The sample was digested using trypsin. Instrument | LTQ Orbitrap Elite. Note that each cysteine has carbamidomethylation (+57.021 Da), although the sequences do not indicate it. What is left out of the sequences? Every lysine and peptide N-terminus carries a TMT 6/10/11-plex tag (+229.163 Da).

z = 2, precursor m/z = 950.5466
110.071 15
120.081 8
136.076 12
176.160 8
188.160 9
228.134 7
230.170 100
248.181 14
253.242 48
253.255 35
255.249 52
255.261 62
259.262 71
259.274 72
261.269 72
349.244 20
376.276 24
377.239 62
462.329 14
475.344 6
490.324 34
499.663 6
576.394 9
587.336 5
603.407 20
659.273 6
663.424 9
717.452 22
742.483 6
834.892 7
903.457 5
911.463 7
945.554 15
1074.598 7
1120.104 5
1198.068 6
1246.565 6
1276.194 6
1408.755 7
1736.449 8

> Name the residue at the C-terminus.
The residue is lysine (K).

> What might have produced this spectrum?
FILNLDEYSTVK, 99%

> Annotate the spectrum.
- tag ion, 230.170
- b(1), 377.239
- b(2), 490.324
- y(1), 376.276
- b(4), 717.452
- a(1), 349.244
- b(3), 603.407
- b(6), 945.554
- a(2), 462.329
- Imm-Y, 136.076
- y(4), 663.424
- y(3), 576.394
- Imm-F, 120.081
- b(7), 1074.598
- y(2), 475.344

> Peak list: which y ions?
y1, y2, y3 and y4.

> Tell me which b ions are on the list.
b1, b2, b3, b4, b6 and b7.